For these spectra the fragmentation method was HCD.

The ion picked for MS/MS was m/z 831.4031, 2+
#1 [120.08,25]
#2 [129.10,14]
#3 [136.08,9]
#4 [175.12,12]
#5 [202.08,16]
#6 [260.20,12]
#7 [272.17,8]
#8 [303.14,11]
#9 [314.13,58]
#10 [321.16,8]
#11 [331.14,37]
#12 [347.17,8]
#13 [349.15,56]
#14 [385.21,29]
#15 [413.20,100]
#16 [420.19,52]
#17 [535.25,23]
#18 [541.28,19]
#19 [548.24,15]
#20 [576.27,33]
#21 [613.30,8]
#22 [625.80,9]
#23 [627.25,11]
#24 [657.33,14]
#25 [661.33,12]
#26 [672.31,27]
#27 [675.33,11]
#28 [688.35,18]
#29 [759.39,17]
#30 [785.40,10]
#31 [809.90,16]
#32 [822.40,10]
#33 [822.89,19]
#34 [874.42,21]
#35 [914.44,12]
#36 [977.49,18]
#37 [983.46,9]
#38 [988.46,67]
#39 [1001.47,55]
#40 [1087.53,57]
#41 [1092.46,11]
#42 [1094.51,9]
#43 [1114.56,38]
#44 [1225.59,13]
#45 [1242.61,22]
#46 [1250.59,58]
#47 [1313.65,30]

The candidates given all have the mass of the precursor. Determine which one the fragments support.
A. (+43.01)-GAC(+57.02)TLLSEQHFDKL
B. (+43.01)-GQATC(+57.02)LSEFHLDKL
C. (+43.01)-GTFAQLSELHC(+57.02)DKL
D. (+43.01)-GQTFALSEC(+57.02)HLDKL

Answer: C

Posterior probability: 0.99
Annotation: 349.15 b3; 1001.47 y8; 420.19 b4; 1114.56 y9; 331.14 b3-H2O; 1313.65 y11; 672.31 y5; 120.08 immonium F; 535.25 y4; 1242.61 y10; 822.89 precursor-NH3^2+; 202.08 b2; 548.24 b5; 657.33 y11^2+; 1225.59 y10-NH3; 260.20 y2; 661.33 b6; 914.44 y7; 785.40 y6; 822.40 precursor-H2O^2+; 983.46 y8-H2O; 613.30 y10-NH3^2+; 347.17 internal-FAQ; 321.16 a3